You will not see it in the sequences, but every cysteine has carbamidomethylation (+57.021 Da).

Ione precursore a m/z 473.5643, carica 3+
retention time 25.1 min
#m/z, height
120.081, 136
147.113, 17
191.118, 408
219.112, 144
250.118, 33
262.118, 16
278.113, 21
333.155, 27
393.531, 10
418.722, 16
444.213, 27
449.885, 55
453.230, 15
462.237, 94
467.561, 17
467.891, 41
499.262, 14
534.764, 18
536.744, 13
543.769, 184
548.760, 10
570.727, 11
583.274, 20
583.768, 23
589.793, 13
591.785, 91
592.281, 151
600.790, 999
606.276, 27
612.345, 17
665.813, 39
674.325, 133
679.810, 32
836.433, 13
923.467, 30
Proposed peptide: AFNYSSHLNTHK
Probability: 99%
Alternatives: none
Modifications: none
Theoretical neutral mass: 1417.6739 Da
Explained intensity: 94%
Backbone bonds with an ion: 8 of 11
Neutral mass: 1417.671 Da
Order not shown by the fragments: S6-H7, N9-H11
Matched peaks:
* 600.79 = y10(2+)
* 191.12 = a2
* 543.77 = y9(2+)
* 592.28 = y10-NH3(2+)
* 219.11 = b2
* 120.08 = Imm-F
* 674.33 = y11(2+)
* 462.24 = y8(2+)
* 591.79 = y10-H2O(2+)
* 449.89 = y11(3+)
* 467.89 = parent-NH3(3+)
* 665.81 = y11-NH3(2+)
* 250.12 = int NY-CO
* 923.47 = y8
* 333.16 = b3
* 278.11 = int NY
* 534.76 = y9-H2O(2+)
* 467.56 = parent-H2O(3+)
* 147.11 = y1
* 612.35 = y5
* 418.72 = y7(2+)
* 262.12 = int FN
* 453.23 = y8-H2O(2+)
* 499.26 = y4
* 836.43 = y7

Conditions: Recorded for this sample: run type: standard. Method used for fragmentation: HCD. Source: synthetic peptides.